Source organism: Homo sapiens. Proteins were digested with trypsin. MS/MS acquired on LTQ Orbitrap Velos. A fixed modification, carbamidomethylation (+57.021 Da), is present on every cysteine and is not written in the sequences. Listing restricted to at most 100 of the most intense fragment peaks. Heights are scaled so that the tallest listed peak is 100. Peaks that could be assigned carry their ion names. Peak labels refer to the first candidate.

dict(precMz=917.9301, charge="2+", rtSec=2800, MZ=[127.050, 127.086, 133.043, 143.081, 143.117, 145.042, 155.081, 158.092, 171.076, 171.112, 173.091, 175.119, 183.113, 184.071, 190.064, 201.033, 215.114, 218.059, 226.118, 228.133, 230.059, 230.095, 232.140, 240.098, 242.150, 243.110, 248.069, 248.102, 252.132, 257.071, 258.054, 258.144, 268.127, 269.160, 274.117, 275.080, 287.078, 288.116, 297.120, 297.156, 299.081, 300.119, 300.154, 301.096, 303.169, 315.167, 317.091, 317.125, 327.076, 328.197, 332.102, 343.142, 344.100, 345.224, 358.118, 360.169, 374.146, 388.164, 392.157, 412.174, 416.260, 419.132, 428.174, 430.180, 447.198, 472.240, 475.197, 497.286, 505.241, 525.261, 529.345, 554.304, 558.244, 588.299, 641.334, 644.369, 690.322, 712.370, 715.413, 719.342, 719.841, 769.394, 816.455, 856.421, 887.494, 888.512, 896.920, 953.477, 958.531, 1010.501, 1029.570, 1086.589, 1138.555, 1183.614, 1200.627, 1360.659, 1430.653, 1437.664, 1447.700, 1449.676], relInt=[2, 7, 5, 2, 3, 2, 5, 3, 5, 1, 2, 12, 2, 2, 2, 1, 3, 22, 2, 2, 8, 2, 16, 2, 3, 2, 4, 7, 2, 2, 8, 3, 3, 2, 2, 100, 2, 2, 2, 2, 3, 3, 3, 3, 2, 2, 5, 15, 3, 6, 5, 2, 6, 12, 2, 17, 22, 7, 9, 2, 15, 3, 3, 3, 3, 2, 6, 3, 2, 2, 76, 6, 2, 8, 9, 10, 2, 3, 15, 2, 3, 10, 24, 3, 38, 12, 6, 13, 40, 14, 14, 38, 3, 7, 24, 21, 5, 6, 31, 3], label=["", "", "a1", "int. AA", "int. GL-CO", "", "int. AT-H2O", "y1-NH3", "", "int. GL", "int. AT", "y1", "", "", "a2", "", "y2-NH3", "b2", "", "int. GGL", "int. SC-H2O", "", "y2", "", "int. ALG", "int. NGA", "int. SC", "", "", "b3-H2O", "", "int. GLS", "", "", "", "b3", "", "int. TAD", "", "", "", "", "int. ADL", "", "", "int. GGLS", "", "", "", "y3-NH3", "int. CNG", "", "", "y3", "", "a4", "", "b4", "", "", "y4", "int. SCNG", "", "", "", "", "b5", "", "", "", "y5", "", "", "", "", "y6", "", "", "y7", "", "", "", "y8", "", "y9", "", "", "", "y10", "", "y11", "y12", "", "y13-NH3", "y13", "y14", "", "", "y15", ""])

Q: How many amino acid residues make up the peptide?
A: Its length is 19 residues.

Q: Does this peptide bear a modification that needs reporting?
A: Negative.

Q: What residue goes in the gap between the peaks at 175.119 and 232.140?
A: Peak-to-peak difference 57.021; matches glycine (G), residue mass 57.021.

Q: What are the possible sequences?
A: CGGLSCNGAAATADLALGR - 99%

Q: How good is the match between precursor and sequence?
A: The expected m/z is 917.9304, making the error -0.3 ppm.

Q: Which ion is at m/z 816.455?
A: Ion y8 is the peak at m/z 816.455: the last 8 residues (TADLALGR), charge 1+.

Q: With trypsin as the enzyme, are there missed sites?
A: No missed cleavages.